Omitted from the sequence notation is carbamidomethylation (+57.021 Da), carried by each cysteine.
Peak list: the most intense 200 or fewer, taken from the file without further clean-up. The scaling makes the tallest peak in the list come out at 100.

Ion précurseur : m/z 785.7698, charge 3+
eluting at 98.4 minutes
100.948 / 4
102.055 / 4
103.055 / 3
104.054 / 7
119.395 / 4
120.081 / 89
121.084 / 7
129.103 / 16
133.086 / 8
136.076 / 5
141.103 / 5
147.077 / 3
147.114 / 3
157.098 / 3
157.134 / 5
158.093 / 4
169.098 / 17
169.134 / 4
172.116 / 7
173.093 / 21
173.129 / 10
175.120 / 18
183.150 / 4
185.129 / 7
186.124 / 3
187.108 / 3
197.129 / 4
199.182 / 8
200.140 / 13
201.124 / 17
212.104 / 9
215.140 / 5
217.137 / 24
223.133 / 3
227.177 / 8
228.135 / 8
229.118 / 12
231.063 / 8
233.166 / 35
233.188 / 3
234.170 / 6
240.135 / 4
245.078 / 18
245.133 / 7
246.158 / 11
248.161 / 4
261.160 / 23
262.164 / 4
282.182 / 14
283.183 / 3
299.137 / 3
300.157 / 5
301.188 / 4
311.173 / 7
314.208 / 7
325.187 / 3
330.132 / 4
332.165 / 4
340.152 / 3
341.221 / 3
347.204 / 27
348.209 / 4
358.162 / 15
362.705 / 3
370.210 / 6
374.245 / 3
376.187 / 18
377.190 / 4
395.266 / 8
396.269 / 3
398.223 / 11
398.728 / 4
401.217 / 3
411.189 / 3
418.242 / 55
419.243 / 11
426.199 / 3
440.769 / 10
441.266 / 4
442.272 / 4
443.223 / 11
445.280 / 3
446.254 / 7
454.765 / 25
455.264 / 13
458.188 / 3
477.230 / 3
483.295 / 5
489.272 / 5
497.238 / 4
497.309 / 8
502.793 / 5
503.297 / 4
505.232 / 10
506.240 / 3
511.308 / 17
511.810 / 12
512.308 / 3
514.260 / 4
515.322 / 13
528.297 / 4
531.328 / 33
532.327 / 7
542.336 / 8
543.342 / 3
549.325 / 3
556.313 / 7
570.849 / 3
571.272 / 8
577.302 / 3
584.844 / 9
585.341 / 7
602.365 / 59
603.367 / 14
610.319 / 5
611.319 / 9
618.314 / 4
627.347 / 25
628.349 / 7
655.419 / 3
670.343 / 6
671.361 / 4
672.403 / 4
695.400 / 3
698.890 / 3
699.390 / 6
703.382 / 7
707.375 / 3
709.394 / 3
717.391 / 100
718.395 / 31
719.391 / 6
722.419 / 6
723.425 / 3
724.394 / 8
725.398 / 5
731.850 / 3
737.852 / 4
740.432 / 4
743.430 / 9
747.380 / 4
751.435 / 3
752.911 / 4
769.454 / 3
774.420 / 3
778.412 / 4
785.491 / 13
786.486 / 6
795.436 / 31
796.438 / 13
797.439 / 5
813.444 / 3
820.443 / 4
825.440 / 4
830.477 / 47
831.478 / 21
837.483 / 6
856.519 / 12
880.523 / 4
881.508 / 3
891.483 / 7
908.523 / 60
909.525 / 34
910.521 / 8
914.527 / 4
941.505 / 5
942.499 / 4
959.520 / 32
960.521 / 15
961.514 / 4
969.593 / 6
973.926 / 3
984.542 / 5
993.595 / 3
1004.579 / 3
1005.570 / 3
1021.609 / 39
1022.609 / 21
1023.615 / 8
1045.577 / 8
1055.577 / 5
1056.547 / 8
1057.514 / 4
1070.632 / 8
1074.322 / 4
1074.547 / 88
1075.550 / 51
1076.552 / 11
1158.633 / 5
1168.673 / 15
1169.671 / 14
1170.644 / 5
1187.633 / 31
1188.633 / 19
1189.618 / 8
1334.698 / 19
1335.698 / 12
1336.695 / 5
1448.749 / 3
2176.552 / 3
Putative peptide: LAKENAPAIIFIDEIDAIATAR (0.99)
Modified residues: none
Monoisotopic mass: 2354.2846 Da
Mass error: +1.3 ppm
Explained intensity: 76%
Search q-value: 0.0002
From protein: 26S proteasome regulatory subunit 6B homolog (AXG93_3310s1180, A0A176W110)
Residues: 250-271
Assigned peaks: 175.120 y1+, 246.158 y2+, 347.204 y3+, 418.242 y4+, 531.328 y5+, 602.365 y6+, 717.391 y7+, 830.477 y8+, 959.520 y9+, 1074.547 y10+, 1187.633 y11+, 1334.698 y12+, 185.129 b2+, 556.313 b5+, 627.347 b6+, 724.394 b7+, 362.705 b7++, 795.436 b8+, 398.223 b8++, 908.523 b9+, 454.765 b9++, 1021.609 b10+, 511.308 b10++, 1168.673 b11+, 584.844 b11++, 1055.577 b20++, 158.093 y1-NH3+, 401.217 y4-NH3+, 813.444 y8-NH3+, 941.505 y9-H2O+, 1056.547 y10-H2O+, 1057.514 y10-NH3+, 610.319 b6-NH3+, 707.375 b7-NH3+, 778.412 b8-NH3+, 446.254 b9-NH3++, 1004.579 b10-NH3+, 502.793 b10-NH3++, 157.134 a2+, 880.523 a9+, 141.103 internal AP-CO, 169.098 internal AP, 173.093 internal AT, 199.182 internal II-CO, 200.140 internal AK, 201.124 internal ID-CO, 227.177 internal II, 229.118 internal ID, 233.166 internal IF-CO, 240.135 internal APA, 245.078 internal DE, 261.160 internal IF, 282.182 internal PAI, 300.157 internal IDA, 340.152 internal IDE-H2O, 358.162 internal IDE, 374.245 internal IIF, 376.187 internal FID, 395.266 internal PAII, 443.223 internal AKEN, 445.280 internal AIIF, 489.272 internal IFID, 505.232 internal FIDE, 542.336 internal PAIIF, 655.419 internal PAIIFI, 102.055 immonium E, 120.081 immonium F, 121.084 immonium F iso1, 234.170 internal IF-CO iso1, 262.164 internal IF iso1, 283.183 internal PAI iso1, 348.209 y3+ iso1, 377.190 internal FID iso1, 396.269 internal PAII iso1, 398.728 b8++ iso1, 419.243 y4+ iso1, 455.264 b9++ iso1, 503.297 b10-NH3++ iso1, 506.240 internal FIDE iso1, 511.810 b10++ iso1, 512.308 b10++ iso2, 532.327 y5+ iso1, 543.342 internal PAIIF iso1, 585.341 b11++ iso1, 603.367 y6+ iso1, 628.349 b6+ iso1, 718.395 y7+ iso1, 725.398 b7+ iso1, 796.438 b8+ iso1, 797.439 b8+ iso2, 831.478 y8+ iso1, 909.525 b9+ iso1, 910.521 b9+ iso2, 960.521 y9+ iso1, 1022.609 b10+ iso1, 1023.615 b10+ iso2, 1075.550 y10+ iso1, 1076.552 y10+ iso2, 1169.671 b11+ iso1, 1188.633 y11+ iso1, 1335.698 y12+ iso1, 1336.695 y12+ iso2

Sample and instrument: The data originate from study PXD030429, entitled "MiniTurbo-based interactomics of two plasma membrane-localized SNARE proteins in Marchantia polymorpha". The sample comes from Marchantia polymorpha. Digest: trypsin. The spectra come from Q Exactive, and fragmentation was by HCD.